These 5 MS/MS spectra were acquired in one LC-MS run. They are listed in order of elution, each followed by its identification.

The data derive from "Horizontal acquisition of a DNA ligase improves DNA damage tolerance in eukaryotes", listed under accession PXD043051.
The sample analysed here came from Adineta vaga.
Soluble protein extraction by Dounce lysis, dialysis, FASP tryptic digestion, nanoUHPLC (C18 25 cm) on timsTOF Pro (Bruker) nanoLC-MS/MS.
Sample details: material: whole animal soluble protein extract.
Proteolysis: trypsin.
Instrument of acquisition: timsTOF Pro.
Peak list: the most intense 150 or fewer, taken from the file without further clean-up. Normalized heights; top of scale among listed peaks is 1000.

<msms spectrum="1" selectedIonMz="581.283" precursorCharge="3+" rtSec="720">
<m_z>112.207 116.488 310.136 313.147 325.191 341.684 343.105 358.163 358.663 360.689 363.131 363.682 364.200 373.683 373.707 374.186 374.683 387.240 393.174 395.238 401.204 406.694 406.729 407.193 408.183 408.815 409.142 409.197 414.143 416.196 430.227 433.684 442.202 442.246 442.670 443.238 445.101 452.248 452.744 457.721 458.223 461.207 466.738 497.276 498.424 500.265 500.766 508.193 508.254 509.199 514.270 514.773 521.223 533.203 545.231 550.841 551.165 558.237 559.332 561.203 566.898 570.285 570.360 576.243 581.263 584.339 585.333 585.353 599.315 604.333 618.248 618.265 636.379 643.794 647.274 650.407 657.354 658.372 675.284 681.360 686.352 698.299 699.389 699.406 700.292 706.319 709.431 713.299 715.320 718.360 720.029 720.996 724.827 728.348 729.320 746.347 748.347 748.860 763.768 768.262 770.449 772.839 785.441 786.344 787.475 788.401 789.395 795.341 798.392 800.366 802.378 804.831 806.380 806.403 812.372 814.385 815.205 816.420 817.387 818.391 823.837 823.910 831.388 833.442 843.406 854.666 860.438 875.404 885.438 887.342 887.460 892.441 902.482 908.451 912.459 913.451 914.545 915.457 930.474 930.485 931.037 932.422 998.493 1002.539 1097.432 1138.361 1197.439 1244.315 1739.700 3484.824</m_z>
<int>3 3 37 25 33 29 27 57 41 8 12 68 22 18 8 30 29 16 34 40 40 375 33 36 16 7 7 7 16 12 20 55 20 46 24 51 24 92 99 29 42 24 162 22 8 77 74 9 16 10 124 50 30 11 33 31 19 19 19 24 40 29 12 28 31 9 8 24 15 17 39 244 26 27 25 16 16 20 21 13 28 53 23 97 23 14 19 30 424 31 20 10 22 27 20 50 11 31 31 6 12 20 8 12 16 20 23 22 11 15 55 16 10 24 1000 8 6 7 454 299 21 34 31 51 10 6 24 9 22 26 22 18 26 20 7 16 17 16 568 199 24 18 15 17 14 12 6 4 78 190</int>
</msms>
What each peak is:
- y4, 521.223
- y5, 618.265
- y6, 715.320
- y6++, 358.163
- y7, 812.372
- y7++, 406.694
- b6, 746.347
- b6++, 373.683
- b7, 817.387
- b7++, 409.197
- b8, 930.474
- b9++, 514.270
- y6-NH3, 698.299
- y7-NH3, 795.341
- b4-H2O, 497.276
- b6-H2O, 728.348
- b6-NH3, 729.320
- b7-NH3, 800.366
- b8-H2O, 912.459
- b8-NH3, 913.451
- a6, 718.360
- a7, 789.395
- a8, 902.482
- AC[+57.0215]AL internal, 416.196
- KEEA internal, 458.223
- y6++ iso1, 358.663
- y7++ iso1, 407.193
- b9++ iso1, 514.773
- b7 iso1, 818.391
Proposed sequence: KKEEAC[+57.0215]ALPPPC[+57.0215]EGR
P(correct): 90%

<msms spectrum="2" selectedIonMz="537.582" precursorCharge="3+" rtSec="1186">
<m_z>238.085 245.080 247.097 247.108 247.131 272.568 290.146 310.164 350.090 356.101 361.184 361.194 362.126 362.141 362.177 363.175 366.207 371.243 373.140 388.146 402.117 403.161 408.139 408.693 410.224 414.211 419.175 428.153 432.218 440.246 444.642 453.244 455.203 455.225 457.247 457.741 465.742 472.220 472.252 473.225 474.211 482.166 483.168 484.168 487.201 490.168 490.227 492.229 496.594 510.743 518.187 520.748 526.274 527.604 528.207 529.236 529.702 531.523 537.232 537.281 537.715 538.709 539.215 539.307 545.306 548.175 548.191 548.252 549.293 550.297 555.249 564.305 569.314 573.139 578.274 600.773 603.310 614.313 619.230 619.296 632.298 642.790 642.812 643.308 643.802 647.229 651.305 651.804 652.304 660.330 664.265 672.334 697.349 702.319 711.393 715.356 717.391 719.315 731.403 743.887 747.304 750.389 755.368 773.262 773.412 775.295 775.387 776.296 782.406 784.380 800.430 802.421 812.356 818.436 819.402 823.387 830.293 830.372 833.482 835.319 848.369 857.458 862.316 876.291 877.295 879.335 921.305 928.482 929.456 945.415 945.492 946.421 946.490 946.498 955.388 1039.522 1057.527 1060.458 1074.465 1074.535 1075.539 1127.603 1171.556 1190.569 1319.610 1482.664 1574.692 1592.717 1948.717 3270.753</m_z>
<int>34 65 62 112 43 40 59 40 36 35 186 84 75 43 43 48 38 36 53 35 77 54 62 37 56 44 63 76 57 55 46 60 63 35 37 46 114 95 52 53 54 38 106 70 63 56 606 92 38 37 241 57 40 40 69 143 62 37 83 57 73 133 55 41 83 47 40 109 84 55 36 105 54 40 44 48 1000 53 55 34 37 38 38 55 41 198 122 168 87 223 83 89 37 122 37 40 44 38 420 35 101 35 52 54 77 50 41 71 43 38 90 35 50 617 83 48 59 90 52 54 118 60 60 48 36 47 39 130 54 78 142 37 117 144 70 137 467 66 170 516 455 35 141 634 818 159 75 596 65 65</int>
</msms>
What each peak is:
- y2, 290.146
- y3, 361.184
- y4, 490.227
- y5, 603.310
- y6, 731.403
- y6++, 366.207
- y7, 818.436
- y8, 946.498
- y10, 1190.569
- y11, 1319.610
- y12, 1482.664
- y4-H2O, 472.220
- y7-H2O, 800.430
- y8-H2O, 928.482
- y9-H2O, 1057.527
- y11-H2O++, 651.305
- b3-H2O, 403.161
- b4-H2O, 518.187
- b5-H2O, 647.229
- b6-H2O, 775.295
- b7-H2O, 862.316
- ED internal, 245.080
- YED internal, 408.139
- y4-H2O iso1, 473.225
- y11-H2O++ iso1, 651.804
- y11-H2O++ iso2, 652.304
Proposed sequence: QYEDEQSKLEADR
P(correct): 99%

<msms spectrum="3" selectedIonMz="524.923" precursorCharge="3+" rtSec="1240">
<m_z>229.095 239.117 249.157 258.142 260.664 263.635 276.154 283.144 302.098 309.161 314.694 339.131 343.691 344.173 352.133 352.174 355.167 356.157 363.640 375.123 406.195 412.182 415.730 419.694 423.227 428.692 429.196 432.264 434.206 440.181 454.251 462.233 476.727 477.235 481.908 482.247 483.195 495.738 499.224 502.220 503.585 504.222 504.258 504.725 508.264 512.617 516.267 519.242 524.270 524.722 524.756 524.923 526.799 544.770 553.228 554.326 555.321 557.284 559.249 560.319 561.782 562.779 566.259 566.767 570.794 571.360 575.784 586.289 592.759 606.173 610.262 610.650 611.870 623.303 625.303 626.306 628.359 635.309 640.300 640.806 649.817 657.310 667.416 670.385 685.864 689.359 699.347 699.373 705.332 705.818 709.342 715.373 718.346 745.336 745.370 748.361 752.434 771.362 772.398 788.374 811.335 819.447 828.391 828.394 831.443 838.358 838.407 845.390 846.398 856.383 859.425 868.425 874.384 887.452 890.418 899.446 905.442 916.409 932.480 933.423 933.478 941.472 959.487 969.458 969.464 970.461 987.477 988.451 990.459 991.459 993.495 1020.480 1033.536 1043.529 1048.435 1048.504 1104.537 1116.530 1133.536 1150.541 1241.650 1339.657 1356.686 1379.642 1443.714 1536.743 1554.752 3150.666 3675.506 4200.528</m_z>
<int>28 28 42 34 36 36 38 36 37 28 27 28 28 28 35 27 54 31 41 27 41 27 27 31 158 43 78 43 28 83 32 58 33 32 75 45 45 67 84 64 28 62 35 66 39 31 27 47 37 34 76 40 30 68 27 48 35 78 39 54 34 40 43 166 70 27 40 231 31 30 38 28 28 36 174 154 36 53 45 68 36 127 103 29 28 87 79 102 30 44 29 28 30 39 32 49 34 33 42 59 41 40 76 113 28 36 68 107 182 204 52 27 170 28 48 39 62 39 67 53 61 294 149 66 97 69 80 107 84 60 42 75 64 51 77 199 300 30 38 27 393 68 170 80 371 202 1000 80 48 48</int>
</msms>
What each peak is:
- y2, 276.154
- y3, 423.227
- y4, 586.289
- y5, 699.373
- y8++, 557.284
- y9, 1241.650
- y10, 1356.686
- y11, 1443.714
- y11+++, 481.908
- b6, 745.336
- b7, 874.384
- b8, 987.477
- b9, 1150.541
- b9++, 575.784
- y2-H2O, 258.142
- y3-NH3, 406.195
- y10-NH3, 1339.657
- b7-H2O, 856.383
- b7-H2O++, 428.692
- b8-H2O, 969.464
- b8-NH3, 970.461
- b9-NH3, 1133.536
- b9-H2O++, 566.767
- b10-H2O++, 640.300
- b10-NH3++, 640.806
- a7, 846.398
- a8, 959.487
- precursor-NH3+++, 519.242
- precursor+++, 524.923
- YFE internal, 440.181
- y11+++ iso1, 482.247
Proposed sequence: ESDKREEIYFEK
P(correct): 99%

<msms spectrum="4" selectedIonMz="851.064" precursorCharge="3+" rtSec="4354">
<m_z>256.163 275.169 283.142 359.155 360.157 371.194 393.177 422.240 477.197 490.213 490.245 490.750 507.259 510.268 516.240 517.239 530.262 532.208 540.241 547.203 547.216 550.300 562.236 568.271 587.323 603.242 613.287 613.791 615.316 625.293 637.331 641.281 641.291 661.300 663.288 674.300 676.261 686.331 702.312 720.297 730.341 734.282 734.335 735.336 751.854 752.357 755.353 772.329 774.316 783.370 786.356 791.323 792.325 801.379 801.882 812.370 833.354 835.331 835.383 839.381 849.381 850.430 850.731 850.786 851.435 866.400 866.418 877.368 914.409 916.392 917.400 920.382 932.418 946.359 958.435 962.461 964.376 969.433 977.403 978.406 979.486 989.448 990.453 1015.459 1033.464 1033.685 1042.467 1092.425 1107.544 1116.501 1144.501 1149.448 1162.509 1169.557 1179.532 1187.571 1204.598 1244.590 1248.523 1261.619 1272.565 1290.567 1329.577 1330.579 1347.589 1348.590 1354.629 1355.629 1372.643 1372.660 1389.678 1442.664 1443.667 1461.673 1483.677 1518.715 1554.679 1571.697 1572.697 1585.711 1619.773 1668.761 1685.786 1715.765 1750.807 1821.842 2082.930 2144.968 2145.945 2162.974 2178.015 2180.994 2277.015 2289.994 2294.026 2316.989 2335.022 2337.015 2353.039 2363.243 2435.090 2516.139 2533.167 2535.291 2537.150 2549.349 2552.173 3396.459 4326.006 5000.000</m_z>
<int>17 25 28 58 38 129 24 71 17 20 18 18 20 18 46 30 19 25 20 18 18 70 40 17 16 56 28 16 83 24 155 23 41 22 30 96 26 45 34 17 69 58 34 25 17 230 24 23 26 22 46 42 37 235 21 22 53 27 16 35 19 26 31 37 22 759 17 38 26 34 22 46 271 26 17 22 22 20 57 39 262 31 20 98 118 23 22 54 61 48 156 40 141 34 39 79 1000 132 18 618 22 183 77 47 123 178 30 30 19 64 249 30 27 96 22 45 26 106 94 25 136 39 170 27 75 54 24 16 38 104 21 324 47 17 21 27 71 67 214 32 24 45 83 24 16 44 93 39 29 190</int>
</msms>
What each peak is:
- y6, 752.357
- y7, 866.400
- y8, 979.486
- y8++, 490.245
- y9, 1107.544
- y10, 1204.598
- y11, 1261.619
- y12, 1389.678
- y7-NH3, 849.381
- y8-NH3, 962.461
- y10-NH3, 1187.571
- y11-NH3, 1244.590
- y12-NH3, 1372.660
- y12-H2O++, 686.331
- QGP internal, 283.142
- DPF internal, 360.157
- y8++ iso1, 490.750
Proposed sequence: VTGDPFDSNTKQGPQINESQFNK
P(correct): 90%

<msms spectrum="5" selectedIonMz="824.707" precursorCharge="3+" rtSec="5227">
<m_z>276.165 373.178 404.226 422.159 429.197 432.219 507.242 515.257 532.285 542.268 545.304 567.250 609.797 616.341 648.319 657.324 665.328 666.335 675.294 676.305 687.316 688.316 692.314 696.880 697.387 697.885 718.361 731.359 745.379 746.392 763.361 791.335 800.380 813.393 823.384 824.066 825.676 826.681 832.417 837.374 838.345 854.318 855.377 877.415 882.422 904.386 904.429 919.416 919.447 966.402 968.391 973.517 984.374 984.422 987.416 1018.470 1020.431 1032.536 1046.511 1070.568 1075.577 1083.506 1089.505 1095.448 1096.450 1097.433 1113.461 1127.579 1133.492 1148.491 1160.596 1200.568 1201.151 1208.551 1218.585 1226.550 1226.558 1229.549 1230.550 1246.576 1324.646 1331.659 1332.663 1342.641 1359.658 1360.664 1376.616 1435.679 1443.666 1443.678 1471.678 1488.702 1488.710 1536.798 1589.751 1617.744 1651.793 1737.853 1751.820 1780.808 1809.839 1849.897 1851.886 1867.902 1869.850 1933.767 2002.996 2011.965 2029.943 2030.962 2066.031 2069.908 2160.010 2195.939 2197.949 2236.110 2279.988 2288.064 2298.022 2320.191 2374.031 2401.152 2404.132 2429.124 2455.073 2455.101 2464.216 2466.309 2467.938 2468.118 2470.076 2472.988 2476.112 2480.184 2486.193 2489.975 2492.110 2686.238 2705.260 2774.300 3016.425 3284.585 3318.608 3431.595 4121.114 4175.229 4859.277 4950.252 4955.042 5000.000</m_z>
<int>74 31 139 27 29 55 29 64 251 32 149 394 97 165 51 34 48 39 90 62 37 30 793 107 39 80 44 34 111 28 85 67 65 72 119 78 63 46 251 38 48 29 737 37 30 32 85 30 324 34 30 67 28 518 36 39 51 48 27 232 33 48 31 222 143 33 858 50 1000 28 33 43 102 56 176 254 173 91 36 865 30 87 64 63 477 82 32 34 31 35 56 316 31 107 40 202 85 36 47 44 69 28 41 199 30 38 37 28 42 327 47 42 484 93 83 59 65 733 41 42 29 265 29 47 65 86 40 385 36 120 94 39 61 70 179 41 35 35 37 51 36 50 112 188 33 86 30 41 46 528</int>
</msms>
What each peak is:
- y2, 276.165
- y3, 404.226
- y4, 532.285
- y5, 692.314
- y6, 855.377
- y7, 984.422
- y8, 1113.461
- y9, 1226.550
- b6, 791.335
- b7, 904.429
- b8, 1018.470
- b9, 1133.492
- b9++, 567.250
- b10, 1246.576
- b11, 1359.658
- b12, 1488.702
- b13, 1617.744
- b14, 1780.808
- b18, 2298.022
- y4-NH3, 515.257
- y5-NH3, 675.294
- y6-H2O, 837.374
- y6-NH3, 838.345
- y8-H2O, 1095.448
- y16-NH3, 2029.943
- b10-NH3, 1229.549
- b11-NH3, 1342.641
- b12-NH3, 1471.678
- b18-H2O, 2279.988
- a10, 1218.585
- a11, 1331.659
- a13, 1589.751
- EEY internal, 422.159
- y8-H2O iso1, 1096.450
- b10-NH3 iso1, 1230.550
- a11 iso1, 1332.663
- b11 iso1, 1360.664
Proposed sequence: YFDHIDINDLLEEYC[+57.0215]QQTR
P(correct): 99%